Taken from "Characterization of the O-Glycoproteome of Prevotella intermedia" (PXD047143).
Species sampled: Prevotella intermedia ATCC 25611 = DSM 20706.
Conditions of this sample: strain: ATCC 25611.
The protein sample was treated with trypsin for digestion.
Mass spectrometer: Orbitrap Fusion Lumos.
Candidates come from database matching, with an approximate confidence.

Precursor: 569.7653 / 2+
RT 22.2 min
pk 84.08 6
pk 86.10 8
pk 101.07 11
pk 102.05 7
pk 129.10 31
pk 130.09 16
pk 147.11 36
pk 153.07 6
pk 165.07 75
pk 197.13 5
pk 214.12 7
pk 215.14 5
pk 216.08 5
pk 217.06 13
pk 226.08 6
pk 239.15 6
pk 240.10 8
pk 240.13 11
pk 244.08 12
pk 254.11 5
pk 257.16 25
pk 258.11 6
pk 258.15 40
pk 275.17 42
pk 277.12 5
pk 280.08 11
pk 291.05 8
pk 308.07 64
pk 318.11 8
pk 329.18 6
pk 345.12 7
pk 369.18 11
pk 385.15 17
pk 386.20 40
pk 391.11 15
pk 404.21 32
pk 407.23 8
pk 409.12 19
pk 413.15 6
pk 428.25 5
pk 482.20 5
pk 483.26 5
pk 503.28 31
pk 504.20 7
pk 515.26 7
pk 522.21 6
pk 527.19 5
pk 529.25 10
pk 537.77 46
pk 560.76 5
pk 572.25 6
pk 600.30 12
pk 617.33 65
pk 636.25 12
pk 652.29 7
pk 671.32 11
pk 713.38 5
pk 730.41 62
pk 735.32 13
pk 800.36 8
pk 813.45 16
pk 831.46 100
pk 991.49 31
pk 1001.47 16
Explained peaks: y_1 +K = 147.11 | y_2 +Q = 275.17 | y_3 +E = 404.21 | y_4 +V = 503.28 | y_5 +N = 617.33 | y_6 +L = 730.41 | y_7 +T = 831.46 | y_8 +C[+57.0215] = 991.49 | b_2 +M[+15.9949]C[+57.0215] = 308.07 | b_3 +T = 409.12 | b_4 +L = 522.21 | b_5 +N = 636.25 | b_6 +V = 735.32 | y_1-H2O = 129.10 | y_1-NH3 = 130.09 | y_2-H2O = 257.16 | y_2-NH3 = 258.15 | y_3-H2O = 386.20 | y_5-NH3 = 600.30 | y_6-NH3 = 713.38 | y_7-H2O = 813.45 | y_7-H2O 2+ = 407.23 | b_2-CH4SO = 244.08 | b_3-CH4SO = 345.12 | b_3-H2O = 391.11 | b_4-H2O = 504.20 | b_5-CH4SO = 572.25 | b_6-CH4SO = 671.32 | b_7-CH4SO = 800.36 | a_2 = 280.08 | precursor-CH4SO 2+ = 537.77 | precursor-H2O 2+ = 560.76 | TL-H2O internal = 197.13 | NV internal = 214.12 | TL internal = 215.14 | EQ-H2O internal = 240.10 | EQ internal = 258.11 | TLN internal = 329.18 | TLNV internal = 428.25 | imm K-NH3 = 84.08 | imm L/I = 86.10 | imm Q = 101.07 | imm E = 102.05
Match: M[+15.9949]C[+57.0215]TLNVEQK
Match confidence: 99%
Other contenders: -
PTMs: oxidation on M1 and carbamidomethylation on C2; Calculated mass: 1137.5158 Da; Precursor mass error: +0.2 ppm; Explained intensity: 79%; Bonds covered: 8 of 8; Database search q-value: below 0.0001; Observed mass: 1137.516 Da; Residues the ladder does not order: none